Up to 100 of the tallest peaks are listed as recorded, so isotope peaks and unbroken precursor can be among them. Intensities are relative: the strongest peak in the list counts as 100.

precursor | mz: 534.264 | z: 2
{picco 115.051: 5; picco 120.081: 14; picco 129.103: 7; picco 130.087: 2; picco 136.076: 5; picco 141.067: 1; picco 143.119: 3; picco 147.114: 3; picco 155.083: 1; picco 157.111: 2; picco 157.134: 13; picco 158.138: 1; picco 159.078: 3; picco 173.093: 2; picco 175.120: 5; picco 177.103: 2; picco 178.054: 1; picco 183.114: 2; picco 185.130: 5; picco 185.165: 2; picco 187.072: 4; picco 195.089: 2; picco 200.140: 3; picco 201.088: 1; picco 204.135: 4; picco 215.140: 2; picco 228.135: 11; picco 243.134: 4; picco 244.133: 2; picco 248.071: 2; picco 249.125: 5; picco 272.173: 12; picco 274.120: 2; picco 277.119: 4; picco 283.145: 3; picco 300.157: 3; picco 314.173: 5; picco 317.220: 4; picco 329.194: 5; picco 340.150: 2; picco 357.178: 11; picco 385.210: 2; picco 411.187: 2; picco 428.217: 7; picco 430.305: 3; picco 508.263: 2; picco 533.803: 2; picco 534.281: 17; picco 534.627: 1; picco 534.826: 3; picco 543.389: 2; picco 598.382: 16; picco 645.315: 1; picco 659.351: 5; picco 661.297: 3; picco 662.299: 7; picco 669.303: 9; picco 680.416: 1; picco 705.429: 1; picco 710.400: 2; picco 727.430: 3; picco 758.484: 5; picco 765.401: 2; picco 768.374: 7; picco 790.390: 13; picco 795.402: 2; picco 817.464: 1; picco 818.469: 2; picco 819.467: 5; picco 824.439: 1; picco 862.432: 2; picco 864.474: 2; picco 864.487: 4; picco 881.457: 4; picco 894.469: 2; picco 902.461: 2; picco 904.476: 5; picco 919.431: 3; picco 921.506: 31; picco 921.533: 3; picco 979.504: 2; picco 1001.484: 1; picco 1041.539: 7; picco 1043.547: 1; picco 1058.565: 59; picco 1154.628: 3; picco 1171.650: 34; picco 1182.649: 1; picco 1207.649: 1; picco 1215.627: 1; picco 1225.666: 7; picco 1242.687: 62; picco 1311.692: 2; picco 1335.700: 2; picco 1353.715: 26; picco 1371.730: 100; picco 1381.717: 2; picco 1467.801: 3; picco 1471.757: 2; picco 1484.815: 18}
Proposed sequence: GELVTNC[+57.0215]FK (confidence 90%)
Mods: carbamidomethylation on C7
Elemental formula: C46H74N12O15S
Calculated monoisotopic mass: 1066.5117 Da
Explained intensity: 8%
Cleavages seen: 4 of 8
Source protein: Cullin-1 (CUL1, Q13616)
Taxon: Homo sapiens
Order not shown by the fragments: G1-E2, T5-F8
Marked peaks: 147.114 [y1], 669.303 [y5], 768.374 [y6], 881.457 [y7], 187.072 [b2], 300.157 [b3], 129.103 [y1-18], 130.087 [y1-17], 159.078 [a2], 120.081 [immonium F]

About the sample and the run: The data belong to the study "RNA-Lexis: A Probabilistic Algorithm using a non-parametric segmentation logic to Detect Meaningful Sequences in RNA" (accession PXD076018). Taxon: Homo sapiens. Enzyme used for proteolysis: trypsin. Which instrument? Orbitrap Exploris 480. Where isotope peaks gave a fragment's charge, it was converted to its singly charged m/z.